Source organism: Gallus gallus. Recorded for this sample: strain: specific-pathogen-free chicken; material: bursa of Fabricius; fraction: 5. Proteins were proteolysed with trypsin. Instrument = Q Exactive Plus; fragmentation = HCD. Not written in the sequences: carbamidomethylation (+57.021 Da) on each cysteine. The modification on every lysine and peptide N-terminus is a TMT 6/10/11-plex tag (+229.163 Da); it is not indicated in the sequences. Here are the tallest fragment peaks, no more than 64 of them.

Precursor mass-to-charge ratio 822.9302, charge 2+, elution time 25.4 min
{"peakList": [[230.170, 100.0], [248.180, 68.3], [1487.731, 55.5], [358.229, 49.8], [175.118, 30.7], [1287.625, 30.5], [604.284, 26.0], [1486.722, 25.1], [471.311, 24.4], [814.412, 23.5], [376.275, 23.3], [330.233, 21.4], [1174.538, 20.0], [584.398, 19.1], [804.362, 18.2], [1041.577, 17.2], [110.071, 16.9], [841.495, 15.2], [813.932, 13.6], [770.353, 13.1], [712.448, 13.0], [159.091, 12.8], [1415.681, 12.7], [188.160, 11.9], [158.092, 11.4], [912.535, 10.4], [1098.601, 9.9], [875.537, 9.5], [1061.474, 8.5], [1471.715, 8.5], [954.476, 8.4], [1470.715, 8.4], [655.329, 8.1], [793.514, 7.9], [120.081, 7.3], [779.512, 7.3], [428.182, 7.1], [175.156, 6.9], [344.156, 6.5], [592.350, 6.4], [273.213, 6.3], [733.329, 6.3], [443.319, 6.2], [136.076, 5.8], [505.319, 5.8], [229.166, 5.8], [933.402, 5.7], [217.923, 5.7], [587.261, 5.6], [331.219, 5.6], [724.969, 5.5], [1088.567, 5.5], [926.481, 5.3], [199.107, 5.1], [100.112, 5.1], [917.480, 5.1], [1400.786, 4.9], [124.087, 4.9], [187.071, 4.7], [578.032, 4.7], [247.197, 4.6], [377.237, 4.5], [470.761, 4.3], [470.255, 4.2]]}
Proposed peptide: QLLQEAEGWGER
Est. probability: 99%
Alternatives: none in contention
Modified residues: only the fixed ones | Precursor mass error: -0.7 ppm | Cleavages seen: 9 of 11 | From protein: MIA SH3 domain ER export factor 2 (MIA2, A0A8V0XYE4) | Position in protein: 807-818 | Neutral mass: 1643.846 Da | Order taken from the database: W9-E11
Identified fragments: 230.170 = tag ion, 358.229 = b1, 175.118 = y1, 1287.625 = y11, 604.284 = y5, 471.311 = b2, 814.412 = parent-17^2, 330.233 = a1, 1174.538 = y10, 584.398 = b3, 804.362 = y7, 1041.577 = b7, 841.495 = b5, 813.932 = parent-18^2, 712.448 = b4, 159.091 = immonium W, 158.092 = y1-17, 912.535 = b6, 1098.601 = b8, 1061.474 = y9, 1471.715 = b11 iso1, 1470.715 = b11, 344.156 = y3-17, 733.329 = y6, 443.319 = a2, 933.402 = y8, 587.261 = y5-17, 187.071 = EG internal